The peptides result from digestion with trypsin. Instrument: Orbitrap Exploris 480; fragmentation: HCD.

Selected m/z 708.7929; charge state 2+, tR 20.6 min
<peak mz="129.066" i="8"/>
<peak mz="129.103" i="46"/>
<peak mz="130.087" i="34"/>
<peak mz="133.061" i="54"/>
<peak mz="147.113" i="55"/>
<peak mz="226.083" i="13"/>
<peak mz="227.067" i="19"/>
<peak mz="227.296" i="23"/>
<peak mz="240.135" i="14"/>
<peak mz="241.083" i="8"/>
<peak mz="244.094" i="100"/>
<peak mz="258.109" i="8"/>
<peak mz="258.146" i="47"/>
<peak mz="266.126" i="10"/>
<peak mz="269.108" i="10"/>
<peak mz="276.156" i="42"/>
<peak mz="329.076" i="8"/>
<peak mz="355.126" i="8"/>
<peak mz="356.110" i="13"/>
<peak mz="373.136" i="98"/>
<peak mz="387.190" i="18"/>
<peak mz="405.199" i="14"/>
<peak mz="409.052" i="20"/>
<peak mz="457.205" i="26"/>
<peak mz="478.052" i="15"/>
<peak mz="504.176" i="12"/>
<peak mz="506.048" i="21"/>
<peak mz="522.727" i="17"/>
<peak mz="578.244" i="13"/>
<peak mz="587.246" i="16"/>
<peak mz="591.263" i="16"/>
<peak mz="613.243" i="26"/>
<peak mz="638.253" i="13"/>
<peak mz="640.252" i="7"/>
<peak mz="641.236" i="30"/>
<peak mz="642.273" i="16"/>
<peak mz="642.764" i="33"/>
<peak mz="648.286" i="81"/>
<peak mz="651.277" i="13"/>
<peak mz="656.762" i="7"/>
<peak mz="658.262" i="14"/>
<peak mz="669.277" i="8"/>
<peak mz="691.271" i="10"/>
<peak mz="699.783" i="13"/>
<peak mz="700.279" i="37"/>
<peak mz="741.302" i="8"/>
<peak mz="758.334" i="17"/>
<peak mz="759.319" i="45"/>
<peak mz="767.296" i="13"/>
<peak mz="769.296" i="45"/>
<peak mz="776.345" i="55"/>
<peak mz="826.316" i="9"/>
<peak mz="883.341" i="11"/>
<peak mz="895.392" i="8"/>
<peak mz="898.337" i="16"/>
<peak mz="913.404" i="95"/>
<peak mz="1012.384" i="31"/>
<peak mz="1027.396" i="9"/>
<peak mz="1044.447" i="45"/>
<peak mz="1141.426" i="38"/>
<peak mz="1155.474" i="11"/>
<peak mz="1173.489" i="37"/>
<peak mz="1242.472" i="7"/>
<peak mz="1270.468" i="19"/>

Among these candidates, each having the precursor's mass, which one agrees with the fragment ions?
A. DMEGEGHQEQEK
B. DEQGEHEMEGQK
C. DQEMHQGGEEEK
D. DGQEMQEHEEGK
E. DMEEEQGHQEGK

C, peptide DQEMHQGGEEEK. For the b and y ions, the match counts are 5 for A, 6 for B, 23 for C, 3 for D and 3 for E.

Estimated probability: 90%
Assigned peaks: 129.103: y1-H2O | 130.087: y1-NH3 | 147.113: y1 | 226.083: b2-H2O | 227.067: b2-NH3 | 244.094: b2 | 258.109: int(QE) | 258.146: y2-H2O | 266.126: int(HQ) | 269.108: int(MH) | 276.156: y2 | 355.126: b3-H2O | 356.110: b3-NH3 | 373.136: b3 | 387.190: y3-H2O | 405.199: y3 | 457.205: y8(2+) | 504.176: b4 | 522.727: y9(2+) | 578.244: y10-H2O(2+) | 587.246: y10(2+) | 591.263: y5 | 613.243: a5 | 641.236: b5 | 642.273: y11-H2O(2+) | 642.764: y11-NH3(2+) | 648.286: y6 | 651.277: y11(2+) | 699.783: precursor-H2O(2+) | 700.279: precursor-NH3(2+) | 741.302: a6 | 758.334: y7-H2O | 759.319: y7-NH3 | 769.296: b6 | 776.345: y7 | 826.316: b7 | 883.341: b8 | 895.392: y8-H2O | 913.404: y8 | 1012.384: b9 | 1044.447: y9 | 1141.426: b10 | 1155.474: y10-H2O | 1173.489: y10 | 1242.472: a11 | 1270.468: b11